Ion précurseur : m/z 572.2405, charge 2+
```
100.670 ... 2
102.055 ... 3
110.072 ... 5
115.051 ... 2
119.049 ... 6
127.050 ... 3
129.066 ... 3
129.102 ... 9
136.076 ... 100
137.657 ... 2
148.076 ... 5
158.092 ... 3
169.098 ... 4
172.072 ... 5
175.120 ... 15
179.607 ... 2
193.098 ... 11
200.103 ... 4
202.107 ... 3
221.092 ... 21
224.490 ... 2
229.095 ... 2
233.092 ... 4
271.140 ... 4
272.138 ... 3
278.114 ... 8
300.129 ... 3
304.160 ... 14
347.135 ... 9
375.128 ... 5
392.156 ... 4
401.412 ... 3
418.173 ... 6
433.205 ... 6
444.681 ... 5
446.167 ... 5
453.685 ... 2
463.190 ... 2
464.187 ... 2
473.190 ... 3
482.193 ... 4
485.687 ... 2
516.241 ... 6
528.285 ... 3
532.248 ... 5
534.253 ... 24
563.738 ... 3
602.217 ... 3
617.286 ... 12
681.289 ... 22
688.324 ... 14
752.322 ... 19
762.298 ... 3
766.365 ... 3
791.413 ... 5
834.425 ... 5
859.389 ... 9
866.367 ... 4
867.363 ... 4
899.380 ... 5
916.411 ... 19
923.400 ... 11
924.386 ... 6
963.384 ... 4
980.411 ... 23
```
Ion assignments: y1 (175.12), y2 (304.16), y3 (433.21), y4 (534.25), y5 (681.29), y6 (752.32), y7 (866.37), y8 (923.40), y9 (980.41), b2 (221.09), b3 (278.11), b4 (392.16), b5 (463.19), y1-17 (158.09), y4-18 (516.24), y5-64 (617.29), y6-64 (688.32), y8-64 (859.39), y8-17^2+ (453.69), y9-64 (916.41), y9-17 (963.38), y9-17^2+ (482.19), b4-17 (375.13), b5-17 (446.17), a2 (193.10), internal-GG (115.05), internal-GN (172.07), internal-GGN (229.10), internal-GGNA (300.13), imm. E (102.06), imm. Y (136.08), y7 M+1 (867.36)
Suggested sequence: YGGNAM[Oxidation]TEER
Posterior probability: 99%
Mods: oxidation on M6; Mass error: +0.2 ppm; Explained intensity: 75%; Cleavages seen: 9 of 9; Measured neutral mass: 1142.466 Da; Stretches of unproven order: none

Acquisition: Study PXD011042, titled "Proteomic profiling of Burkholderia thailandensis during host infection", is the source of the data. Species in the dataset: Homo sapiens and Burkholderia thailandensis. The sample: extract: total lysate (input); fraction: gel band 10. The proteins had been digested by trypsin. Mass spectrometer used: Q Exactive.